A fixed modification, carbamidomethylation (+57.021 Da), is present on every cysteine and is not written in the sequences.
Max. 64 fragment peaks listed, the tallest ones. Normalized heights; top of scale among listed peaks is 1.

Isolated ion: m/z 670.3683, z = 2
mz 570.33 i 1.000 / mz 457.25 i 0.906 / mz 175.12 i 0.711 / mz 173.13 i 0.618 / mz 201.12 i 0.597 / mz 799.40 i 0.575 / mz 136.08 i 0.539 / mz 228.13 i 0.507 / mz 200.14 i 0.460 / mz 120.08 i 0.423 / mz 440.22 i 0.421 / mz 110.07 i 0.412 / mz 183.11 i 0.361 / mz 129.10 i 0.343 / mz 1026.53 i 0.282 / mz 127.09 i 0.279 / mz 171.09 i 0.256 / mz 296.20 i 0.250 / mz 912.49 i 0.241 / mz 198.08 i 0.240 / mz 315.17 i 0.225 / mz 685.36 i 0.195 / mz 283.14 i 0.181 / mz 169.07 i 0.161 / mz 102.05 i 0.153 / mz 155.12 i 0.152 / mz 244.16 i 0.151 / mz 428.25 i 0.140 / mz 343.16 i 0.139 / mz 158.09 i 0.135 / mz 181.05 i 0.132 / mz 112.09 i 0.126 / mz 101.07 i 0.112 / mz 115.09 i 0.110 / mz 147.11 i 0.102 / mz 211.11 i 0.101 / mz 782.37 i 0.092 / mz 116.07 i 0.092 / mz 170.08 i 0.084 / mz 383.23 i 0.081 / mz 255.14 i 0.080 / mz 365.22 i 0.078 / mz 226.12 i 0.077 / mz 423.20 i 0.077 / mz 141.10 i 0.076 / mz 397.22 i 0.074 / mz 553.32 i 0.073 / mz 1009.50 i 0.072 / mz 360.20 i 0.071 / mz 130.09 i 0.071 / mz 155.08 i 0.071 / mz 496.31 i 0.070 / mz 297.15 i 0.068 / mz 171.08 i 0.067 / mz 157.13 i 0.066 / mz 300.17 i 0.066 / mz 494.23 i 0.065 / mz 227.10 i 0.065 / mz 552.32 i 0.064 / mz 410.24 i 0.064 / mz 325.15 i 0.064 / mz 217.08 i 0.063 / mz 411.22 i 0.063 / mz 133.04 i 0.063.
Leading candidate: LSININDLPGQR (confident)
PTMs: none
Chemical formula: C57H98N18O19
Matched intensity: 65%
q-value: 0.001
Source protein: Complement C4-A (C4A, A0ABM5BYE7)
Residues the ladder does not order: L1-S2, G10-Q11
Marked peaks:
- y(1) +R, 175.12
- y(3) +GQ, 360.20
- y(4) +P, 457.25
- y(5) +L, 570.33
- y(6) +D, 685.36
- y(7) +N, 799.40
- y(8) +I, 912.49
- y(9) +N, 1026.53
- b(2) +LS, 201.12
- b(4) +IN, 428.25
- y(1)-NH3, 158.09
- y(4)-NH3, 440.22
- y(7)-NH3, 782.37
- y(9)-NH3, 1009.50
- b(2)-H2O, 183.11
- b(3)-H2O, 296.20
- b(4)-H2O, 410.24
- b(4)-NH3, 411.22
- a(2), 173.13
- PG-CO internal, 127.09
- PG internal, 155.08
- IN-CO internal, 200.14
- IN internal, 228.13
- PGQ internal, 283.14
- SIN-H2O internal, 297.15
- SIN internal, 315.17
- IND internal, 343.16
- immonium Q, 101.07
- immonium R-NH3, 112.09

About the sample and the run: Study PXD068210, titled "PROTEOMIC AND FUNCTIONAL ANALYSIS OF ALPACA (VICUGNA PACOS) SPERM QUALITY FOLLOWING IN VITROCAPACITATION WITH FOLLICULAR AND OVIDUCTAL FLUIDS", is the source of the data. The material is from Vicugna pacos. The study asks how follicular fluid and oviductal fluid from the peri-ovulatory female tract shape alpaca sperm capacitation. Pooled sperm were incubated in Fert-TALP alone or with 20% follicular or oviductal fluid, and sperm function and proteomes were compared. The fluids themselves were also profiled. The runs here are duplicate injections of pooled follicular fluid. enzyme=trypsin. Acquisition: HCD on Q Exactive.